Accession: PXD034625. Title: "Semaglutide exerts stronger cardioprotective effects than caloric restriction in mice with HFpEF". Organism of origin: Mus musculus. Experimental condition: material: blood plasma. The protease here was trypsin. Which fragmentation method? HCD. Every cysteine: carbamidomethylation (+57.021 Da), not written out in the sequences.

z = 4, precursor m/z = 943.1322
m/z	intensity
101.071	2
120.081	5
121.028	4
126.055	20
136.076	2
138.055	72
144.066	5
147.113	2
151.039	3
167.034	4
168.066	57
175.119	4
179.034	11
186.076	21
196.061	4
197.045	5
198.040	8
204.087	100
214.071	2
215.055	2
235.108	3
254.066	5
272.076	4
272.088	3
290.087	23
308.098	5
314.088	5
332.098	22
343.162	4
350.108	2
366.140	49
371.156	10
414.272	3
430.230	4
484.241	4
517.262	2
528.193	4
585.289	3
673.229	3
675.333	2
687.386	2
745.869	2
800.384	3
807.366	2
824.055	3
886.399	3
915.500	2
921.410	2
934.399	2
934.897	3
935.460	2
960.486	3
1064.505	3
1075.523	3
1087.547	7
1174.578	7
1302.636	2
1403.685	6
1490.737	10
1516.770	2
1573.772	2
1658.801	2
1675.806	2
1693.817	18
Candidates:
* N[+2277.7888]STLCDLCIGPLK at M+1	0.90
Mods: an N-glycan of composition HexNAc5Hex4NeuGc2 on N1 | Molecular formula: C148H246N24O84S2 | Monoisotopic mass: 3767.5157 Da | Share of listed intensity explained: 65% | Bonds covered: 5 of 12 | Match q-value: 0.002 | Neutral mass: 3768.500 Da (M+1 peak)
Identified fragments:
101.071	2	?
120.081	5	?
121.028	4	?
126.055	20	?
136.076	2	?
138.055	72	HexNAc fragment oxonium
144.066	5	HexNAc fragment oxonium
147.113	2	y1+
151.039	3	?
167.034	4	?
168.066	57	HexNAc-2H2O oxonium
175.119	4	?
179.034	11	?
186.076	21	HexNAc-H2O oxonium
196.061	4	?
197.045	5	?
198.040	8	?
204.087	100	HexNAc oxonium
214.071	2	?
215.055	2	?
235.108	3	?
254.066	5	?
272.076	4	?
272.088	3	?
290.087	23	NeuGc-H2O oxonium
308.098	5	NeuGc oxonium
314.088	5	?
332.098	22	?
343.162	4	?
350.108	2	?
366.140	49	HexHexNAc oxonium
371.156	10	?
414.272	3	y4+
430.230	4	?
484.241	4	?
517.262	2	?
528.193	4	Hex2HexNAc oxonium
585.289	3	?
673.229	3	?
675.333	2	?
687.386	2	y6+
745.869	2	Y0++
800.384	3	?
807.366	2	?
824.055	3	?
886.399	3	?
915.500	2	y8+
921.410	2	?
934.399	2	?
934.897	3	?
935.460	2	?
960.486	3	?
1064.505	3	?
1075.523	3	y9+
1087.547	7	?
1174.578	7	?
1302.636	2	?
1403.685	6	?
1490.737	10	Y0+
1516.770	2	?
1573.772	2	?
1658.801	2	?
1675.806	2	?
1693.817	18	Y1+